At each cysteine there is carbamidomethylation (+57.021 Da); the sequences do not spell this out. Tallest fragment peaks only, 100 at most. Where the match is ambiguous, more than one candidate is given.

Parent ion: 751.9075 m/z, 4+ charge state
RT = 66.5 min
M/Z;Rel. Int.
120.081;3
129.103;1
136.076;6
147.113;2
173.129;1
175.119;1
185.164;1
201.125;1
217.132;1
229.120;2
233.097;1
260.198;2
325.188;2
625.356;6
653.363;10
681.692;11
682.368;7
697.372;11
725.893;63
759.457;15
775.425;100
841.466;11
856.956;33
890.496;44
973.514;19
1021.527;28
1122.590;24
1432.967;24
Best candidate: RGDKPVPINPFTAGVYVATMMATVEVLK
ID confidence: probable, 90%
PTMs: none | Elemental formula: C136H222N34O38S2 | Theoretical neutral mass: 3003.5926 Da | Precursor mass error: +2.8 ppm | Matched intensity: 80% | Bond coverage: 11 of 27 | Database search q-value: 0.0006 | Precursor neutral mass: 3003.601 Da | Order taken from the database: R1-V6, P7-A13, V17-A18, A22-V26
Peaks accounted for: 120.081 [immonium F] | 129.103 [y1-H2O] | 136.076 [immonium Y] | 147.113 [y1] | 233.097 [int. TM] | 260.198 [y2] | 325.188 [int. PIN] | 653.363 [b6] | 697.372 [b13^2+] | 725.893 [b14^2+] | 759.457 [y7] | 775.425 [b15^2+] | 856.956 [b16^2+] | 890.496 [y8] | 1021.527 [y9] | 1122.590 [y10]

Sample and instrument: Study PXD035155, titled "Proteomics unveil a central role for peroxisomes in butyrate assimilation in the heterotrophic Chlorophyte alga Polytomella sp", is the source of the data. Species sampled: Polytomella sp. SAG 198.80. Sample details: strain: SAG 198.80; material: cells; medium: HBP medium with butyrate (1 gC/L); time: exponential growth phase. Proteolysis was carried out with trypsin. MS/MS acquired on Q Exactive HF.